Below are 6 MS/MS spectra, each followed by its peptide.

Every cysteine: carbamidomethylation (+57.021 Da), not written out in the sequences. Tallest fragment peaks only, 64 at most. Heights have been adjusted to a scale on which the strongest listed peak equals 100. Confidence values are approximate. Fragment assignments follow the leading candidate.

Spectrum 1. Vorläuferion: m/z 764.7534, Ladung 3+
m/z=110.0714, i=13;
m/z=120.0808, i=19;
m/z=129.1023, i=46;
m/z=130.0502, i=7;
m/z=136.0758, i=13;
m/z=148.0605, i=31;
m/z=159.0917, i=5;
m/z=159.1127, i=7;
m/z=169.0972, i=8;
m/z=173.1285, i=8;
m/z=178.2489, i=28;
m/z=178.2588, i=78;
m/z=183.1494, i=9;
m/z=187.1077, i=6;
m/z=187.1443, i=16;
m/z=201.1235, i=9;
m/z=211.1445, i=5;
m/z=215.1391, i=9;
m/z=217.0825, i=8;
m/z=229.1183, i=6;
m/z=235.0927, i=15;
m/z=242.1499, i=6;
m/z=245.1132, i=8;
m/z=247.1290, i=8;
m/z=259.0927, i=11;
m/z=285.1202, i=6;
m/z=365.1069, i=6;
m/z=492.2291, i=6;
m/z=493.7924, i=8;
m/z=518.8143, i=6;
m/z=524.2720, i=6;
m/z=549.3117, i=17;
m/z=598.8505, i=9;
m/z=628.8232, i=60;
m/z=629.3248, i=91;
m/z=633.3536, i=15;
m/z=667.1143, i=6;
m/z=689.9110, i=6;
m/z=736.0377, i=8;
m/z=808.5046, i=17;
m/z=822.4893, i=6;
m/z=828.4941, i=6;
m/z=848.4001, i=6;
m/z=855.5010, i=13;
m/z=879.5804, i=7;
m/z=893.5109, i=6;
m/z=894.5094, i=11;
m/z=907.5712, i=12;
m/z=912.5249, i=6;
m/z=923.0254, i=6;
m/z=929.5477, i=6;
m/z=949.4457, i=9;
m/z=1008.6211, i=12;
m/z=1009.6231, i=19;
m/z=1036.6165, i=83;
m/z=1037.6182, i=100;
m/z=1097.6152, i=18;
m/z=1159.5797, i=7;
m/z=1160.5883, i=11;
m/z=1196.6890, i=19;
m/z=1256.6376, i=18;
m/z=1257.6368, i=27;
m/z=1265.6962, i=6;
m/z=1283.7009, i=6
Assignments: 130.05: y1-H2O, 148.06: y1, 187.14: a2, 215.14: b2, 259.09: y2-H2O, 492.23: y4, 518.81: b9++, 524.27: internal-PPLTD, 628.82: y11++, 629.32: y11++ isotope, 808.50: b7, 848.40: y7, 879.58: a8, 907.57: b8, 949.45: y8, 1008.62: a9, 1036.62: b9, 1037.62: b9 isotope, 1159.58: y10, 1256.64: y11, 1257.64: y11 isotope
Proposed sequence: TILRPLNVEPPLTDLQKSEE (confidence 90%)
Matched intensity: 51% | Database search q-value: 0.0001 | From protein: Cell division cycle 5-like protein (CDC5L, Q99459) | Precursor neutral mass: 2291.238 Da | Order not shown by the fragments: T1-I2, L3-N7, P11-L12, D14-Q16, K17-E19

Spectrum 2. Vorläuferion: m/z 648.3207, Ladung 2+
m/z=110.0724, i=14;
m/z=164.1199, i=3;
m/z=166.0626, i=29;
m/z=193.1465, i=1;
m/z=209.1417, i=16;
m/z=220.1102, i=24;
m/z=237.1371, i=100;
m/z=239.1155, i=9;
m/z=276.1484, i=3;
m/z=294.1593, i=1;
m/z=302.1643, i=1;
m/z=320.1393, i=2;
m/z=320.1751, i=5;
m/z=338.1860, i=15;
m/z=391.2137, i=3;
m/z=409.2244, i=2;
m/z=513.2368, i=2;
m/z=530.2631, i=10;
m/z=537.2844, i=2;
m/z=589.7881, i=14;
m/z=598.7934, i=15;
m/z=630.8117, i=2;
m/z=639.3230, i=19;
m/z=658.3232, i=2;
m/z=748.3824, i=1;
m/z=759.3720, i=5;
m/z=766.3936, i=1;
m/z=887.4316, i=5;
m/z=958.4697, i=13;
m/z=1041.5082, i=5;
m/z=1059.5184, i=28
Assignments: 110.07: immonium H, 209.14: a2, 237.14: b2, 239.12: internal-HT, 320.18: b3-H2O, 338.19: b3, 391.21: b4-H2O, 409.22: b4, 513.24: y4-NH3, 530.26: y4, 537.28: b5, 589.79: y10-H2O++, 598.79: y10++, 639.32: p-H2O++, 658.32: y5, 748.38: b7-H2O, 759.37: y6, 766.39: b7, 887.43: y7, 958.47: y8, 1041.51: y9-H2O, 1059.52: y9
Proposed sequence: VHTAQTQPREE (confidence 99%)
Matched intensity: 81% | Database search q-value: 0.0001 | Precursor neutral mass: 1294.627 Da | Order not shown by the fragments: P8-E11

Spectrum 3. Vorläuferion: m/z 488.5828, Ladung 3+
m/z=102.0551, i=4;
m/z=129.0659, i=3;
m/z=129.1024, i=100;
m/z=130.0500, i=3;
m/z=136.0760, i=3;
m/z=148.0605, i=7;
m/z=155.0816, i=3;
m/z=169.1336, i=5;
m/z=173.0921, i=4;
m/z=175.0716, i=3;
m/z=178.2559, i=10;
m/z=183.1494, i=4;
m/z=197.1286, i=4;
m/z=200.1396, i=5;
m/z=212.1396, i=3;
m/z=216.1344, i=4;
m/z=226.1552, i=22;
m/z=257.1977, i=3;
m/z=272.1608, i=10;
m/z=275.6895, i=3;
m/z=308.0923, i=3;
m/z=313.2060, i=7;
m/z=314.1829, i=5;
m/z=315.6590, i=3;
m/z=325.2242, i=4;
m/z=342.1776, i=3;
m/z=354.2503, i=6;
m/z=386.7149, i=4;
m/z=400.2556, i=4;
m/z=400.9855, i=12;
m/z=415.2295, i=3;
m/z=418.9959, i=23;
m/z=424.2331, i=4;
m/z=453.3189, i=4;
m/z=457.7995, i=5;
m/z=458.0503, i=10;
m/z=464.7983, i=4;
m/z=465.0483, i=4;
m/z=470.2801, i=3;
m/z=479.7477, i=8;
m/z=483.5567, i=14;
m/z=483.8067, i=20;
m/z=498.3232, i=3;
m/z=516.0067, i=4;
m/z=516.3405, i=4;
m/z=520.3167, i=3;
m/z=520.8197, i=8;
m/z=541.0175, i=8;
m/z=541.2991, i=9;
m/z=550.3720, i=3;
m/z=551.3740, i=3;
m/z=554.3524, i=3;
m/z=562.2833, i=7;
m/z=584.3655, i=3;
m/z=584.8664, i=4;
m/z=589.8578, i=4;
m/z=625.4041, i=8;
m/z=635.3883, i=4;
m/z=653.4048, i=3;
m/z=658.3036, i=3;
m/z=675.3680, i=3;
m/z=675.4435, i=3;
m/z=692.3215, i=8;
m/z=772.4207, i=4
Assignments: 102.06: immonium E, 130.05: y1-H2O, 148.06: y1, 175.07: b2, 386.71: y7++, 562.28: y5, 675.37: y6, 692.32: b7, 772.42: y7
Proposed sequence: SSSKSSQPLASKQE (confidence 90%)
Matched intensity: 9% | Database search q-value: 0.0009 | From protein: High mobility group protein HMG-I/HMG-Y (HMGA1, P17096) | Precursor neutral mass: 1462.727 Da | Order not shown by the fragments: S3-Q7, A10-Q13

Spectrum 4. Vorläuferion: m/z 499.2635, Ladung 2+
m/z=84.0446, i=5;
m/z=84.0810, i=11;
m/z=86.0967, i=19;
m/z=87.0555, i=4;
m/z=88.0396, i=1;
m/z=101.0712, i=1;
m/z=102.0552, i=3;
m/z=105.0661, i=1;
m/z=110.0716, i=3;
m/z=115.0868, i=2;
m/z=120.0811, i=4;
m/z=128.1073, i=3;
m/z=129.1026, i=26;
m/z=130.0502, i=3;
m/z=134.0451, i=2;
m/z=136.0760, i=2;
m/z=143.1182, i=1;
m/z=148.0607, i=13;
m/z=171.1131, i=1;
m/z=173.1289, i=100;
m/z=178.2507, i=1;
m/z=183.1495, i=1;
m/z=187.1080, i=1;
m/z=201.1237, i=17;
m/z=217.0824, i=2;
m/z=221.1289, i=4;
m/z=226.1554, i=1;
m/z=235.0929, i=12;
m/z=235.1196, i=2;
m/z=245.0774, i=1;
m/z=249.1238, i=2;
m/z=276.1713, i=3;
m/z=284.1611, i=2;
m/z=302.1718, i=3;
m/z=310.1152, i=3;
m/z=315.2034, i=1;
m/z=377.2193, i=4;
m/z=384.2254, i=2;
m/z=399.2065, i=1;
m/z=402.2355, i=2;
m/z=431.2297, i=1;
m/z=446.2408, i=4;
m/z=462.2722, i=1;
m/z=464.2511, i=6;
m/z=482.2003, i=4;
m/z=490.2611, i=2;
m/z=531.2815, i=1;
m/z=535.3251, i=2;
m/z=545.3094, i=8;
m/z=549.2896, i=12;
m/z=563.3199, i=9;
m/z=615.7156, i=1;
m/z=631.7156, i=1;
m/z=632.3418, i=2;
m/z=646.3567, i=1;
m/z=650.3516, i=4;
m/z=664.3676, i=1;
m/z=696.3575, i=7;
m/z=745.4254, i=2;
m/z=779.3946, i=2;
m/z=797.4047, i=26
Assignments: 84.04: immonium E-H2O, 84.08: immonium K-NH3, 86.10: immonium L/I, 102.06: immonium E, 120.08: immonium F, 130.05: y1-H2O, 148.06: y1, 173.13: a2, 187.11: internal-SV, 201.12: b2, 217.08: y2-H2O, 221.13: internal-TF-CO, 235.09: y2, 249.12: internal-TF, 276.17: internal-FK, 284.16: b3-H2O, 302.17: b3, 315.20: internal-KSV, 377.22: internal-TFK, 399.21: y7++, 402.24: internal-KSVS, 431.23: b4-H2O, 462.27: internal-FKSV, 464.25: internal-TFKS, 490.26: p-H2O++, 531.28: y5-H2O, 549.29: y5, 646.36: b6-H2O, 664.37: b6, 696.36: y6, 745.43: b7-H2O, 779.39: y7-H2O, 797.40: y7
Proposed sequence: SITFKSVSE (confidence 99%)
Matched intensity: 74% | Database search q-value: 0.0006 | From protein: E3 ubiquitin-protein ligase RBBP6 (RBBP6, Q7Z6E9) | Precursor neutral mass: 996.512 Da | Order not shown by the fragments: S1-I2, K5-S6

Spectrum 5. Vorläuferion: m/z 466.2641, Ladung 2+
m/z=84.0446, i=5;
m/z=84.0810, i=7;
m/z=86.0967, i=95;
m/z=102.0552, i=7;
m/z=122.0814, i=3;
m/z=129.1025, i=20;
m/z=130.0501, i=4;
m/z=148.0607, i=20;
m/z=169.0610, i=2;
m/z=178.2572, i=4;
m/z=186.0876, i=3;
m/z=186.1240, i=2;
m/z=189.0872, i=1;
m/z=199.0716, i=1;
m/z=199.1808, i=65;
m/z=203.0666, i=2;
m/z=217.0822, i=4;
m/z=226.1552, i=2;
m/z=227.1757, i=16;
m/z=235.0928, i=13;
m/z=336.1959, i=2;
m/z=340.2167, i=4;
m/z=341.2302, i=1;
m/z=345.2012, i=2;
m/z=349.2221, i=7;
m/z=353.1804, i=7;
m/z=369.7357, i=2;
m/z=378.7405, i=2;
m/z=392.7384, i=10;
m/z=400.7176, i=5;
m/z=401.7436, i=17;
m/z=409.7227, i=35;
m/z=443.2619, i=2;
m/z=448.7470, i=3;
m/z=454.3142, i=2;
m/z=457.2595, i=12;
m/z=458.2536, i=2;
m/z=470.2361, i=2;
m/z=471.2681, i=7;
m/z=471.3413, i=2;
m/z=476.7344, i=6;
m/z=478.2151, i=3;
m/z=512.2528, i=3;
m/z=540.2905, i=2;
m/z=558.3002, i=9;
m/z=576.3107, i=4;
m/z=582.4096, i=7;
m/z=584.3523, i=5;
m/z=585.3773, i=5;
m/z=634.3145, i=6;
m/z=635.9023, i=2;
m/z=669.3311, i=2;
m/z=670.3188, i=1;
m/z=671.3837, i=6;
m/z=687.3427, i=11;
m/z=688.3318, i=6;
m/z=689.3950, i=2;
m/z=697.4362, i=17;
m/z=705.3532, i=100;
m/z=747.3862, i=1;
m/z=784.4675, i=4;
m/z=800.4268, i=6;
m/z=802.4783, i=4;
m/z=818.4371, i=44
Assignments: 84.04: immonium E-H2O, 84.08: immonium K-NH3, 86.10: immonium L/I, 102.06: immonium E, 130.05: y1-H2O, 148.06: y1, 199.18: a2, 203.07: internal-DS, 217.08: y2-H2O, 227.18: b2, 235.09: y2, 340.22: b6-H2O++, 341.23: internal-LAR, 349.22: b6++, 353.18: y6++, 392.74: b7++, 400.72: y7-H2O++, 409.72: y7++, 454.31: b4, 457.26: p-H2O++, 471.27: internal-ARKD, 478.22: y4, 582.41: b5, 634.31: y5, 687.34: y6-H2O, 688.33: y6-NH3, 697.44: b6, 705.35: y6, 784.47: b7, 800.43: y7-H2O, 818.44: y7
Proposed sequence: LLARKDSE (confidence 99%)
Matched intensity: 81% | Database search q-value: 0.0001 | From protein: Stress-70 protein, mitochondrial (HSPA9, P38646) | Precursor neutral mass: 930.514 Da | Order not shown by the fragments: none

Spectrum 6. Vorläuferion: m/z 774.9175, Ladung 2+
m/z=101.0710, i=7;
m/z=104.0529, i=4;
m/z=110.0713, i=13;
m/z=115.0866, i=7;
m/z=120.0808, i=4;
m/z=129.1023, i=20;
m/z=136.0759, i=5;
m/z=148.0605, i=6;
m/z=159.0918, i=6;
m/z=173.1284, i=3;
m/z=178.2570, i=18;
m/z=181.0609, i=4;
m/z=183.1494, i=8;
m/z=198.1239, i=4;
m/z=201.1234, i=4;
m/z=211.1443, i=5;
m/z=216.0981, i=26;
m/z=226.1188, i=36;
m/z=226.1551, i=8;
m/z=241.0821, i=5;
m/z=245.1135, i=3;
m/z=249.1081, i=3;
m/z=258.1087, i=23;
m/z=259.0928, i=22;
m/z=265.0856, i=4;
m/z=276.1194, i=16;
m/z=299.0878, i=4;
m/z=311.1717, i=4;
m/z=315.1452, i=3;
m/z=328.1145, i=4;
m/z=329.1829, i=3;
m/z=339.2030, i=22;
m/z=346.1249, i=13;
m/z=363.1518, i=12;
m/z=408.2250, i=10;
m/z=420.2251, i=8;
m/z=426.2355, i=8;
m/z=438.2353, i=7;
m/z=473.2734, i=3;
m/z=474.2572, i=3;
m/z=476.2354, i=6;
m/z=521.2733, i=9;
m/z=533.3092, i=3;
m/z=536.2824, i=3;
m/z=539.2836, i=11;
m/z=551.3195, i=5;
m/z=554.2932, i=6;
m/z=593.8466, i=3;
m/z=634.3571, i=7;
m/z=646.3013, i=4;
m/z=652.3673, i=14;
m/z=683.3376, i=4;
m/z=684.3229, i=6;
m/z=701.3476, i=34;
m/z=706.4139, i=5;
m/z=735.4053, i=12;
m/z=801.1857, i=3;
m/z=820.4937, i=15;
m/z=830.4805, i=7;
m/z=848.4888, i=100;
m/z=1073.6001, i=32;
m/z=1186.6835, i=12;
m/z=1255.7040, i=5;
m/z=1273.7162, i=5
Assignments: 101.07: immonium Q, 148.06: y1, 173.13: internal-VT-CO, 183.15: a2, 198.12: internal-PQ-CO, 201.12: internal-VT, 211.14: b2, 216.10: internal-SQ, 226.12: internal-PQ, 258.11: y2-H2O, 259.09: y2-NH3, 276.12: y2, 311.17: internal-QLS-H2O, 329.18: internal-QLS, 339.20: internal-PQL, 346.12: y3-NH3, 363.15: y3, 426.24: internal-PQLS, 438.24: internal-PGPSV, 476.24: y4, 533.31: b6-H2O, 539.28: internal-PGPSVT, 551.32: b6, 554.29: internal-PQLSQ, 634.36: b7-H2O, 652.37: b7, 683.34: y6-H2O, 684.32: y6-NH3, 701.35: y6, 820.49: a9, 830.48: b9-H2O, 848.49: b9, 1073.60: b11, 1186.68: b12, 1255.70: b13-H2O, 1273.72: b13
Proposed sequence: LPGPSVTPVPQLSQE (confidence 98%)
Matched intensity: 74% | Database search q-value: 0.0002 | From protein: Protein SON (SON, P18583) | Precursor neutral mass: 1547.820 Da | Order not shown by the fragments: L1-P2, G3-V6, P8-V9, P10-Q11

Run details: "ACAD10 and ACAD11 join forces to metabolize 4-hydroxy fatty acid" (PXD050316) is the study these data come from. Origin (species): Homo sapiens. HA/SBP-tagged ACAD10 affinity-purified from HepG2 lysate with anti-HA or streptavidin beads; S-Trap digestion with trypsin/LysC; nano-LC reversed-phase C18 gradient; Orbitrap Fusion Lumos DDA with HCD, Orbitrap MS1/MS2; Proteome Discoverer Sequest search. Sample details: material: cell lysate affinity pull-down; extract: anti-HA pull-down. Instrument used: Orbitrap Fusion Lumos. Fragmentation used: HCD.